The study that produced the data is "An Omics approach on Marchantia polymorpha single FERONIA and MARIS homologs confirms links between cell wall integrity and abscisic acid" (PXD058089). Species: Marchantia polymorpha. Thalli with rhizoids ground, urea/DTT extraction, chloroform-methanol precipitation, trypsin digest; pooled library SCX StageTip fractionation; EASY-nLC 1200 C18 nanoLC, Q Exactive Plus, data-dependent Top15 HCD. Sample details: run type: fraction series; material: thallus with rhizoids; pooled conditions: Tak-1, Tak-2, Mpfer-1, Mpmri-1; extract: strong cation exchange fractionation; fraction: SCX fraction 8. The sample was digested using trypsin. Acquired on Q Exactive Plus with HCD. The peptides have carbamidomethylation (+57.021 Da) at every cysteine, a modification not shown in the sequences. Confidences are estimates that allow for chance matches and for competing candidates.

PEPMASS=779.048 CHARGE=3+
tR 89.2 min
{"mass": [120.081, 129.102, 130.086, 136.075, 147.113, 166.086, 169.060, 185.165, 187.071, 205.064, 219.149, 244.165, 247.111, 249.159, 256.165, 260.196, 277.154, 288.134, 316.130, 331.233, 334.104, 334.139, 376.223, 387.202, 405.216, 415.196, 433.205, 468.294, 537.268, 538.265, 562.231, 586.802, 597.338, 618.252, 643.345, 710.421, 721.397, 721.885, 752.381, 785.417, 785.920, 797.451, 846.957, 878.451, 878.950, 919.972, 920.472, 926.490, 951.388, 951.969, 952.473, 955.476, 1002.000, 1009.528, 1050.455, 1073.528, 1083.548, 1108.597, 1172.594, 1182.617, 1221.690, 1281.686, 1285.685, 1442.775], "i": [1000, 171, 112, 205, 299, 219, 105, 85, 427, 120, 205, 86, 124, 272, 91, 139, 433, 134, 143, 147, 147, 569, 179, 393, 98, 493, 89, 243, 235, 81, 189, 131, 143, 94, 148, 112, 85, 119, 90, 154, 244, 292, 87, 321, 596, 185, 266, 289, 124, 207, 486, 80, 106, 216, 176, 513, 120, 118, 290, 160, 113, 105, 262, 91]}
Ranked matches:
* EGFVM(ox)GEGAGVLVM(ox)ESLEHALK	high, 99%
Mods: oxidation on M5 and oxidation on M14 | Explained intensity: 71% | Species: Marchantia polymorpha | Neutral mass: 2334.122 Da | Residues whose order the peaks leave open: E1-G2, G6-E7, G8-A9
Ions assigned:
120.081: immonium F
129.102: y1-18
130.086: y1-17
147.113: y1
169.060: b2-18
187.071: b2
205.064: M(ox)G internal
247.111: VM(ox) internal
260.196: y2
316.130: b3-18
331.233: y3
334.104: M(ox)GE internal
334.139: b3
405.216: a4
415.196: b4-18
433.205: b4
468.294: y4
537.268: y9(2+)
562.231: b5-18
586.802: y10(2+)
597.338: y5
643.345: y11(2+)
710.421: y6
721.397: y13(2+)
785.417: y15(2+)
785.920: y15(2+) 13C
797.451: y7
878.451: y17(2+)
878.950: y17(2+) 13C
919.972: y18-64(2+)
920.472: y18-64(2+) 13C
926.490: y8
951.388: b10
951.969: y18(2+)
1009.528: y9-64
1050.455: b11
1073.528: y9
1108.597: y10-64
1172.594: y10
1221.690: y11-64
1285.685: y11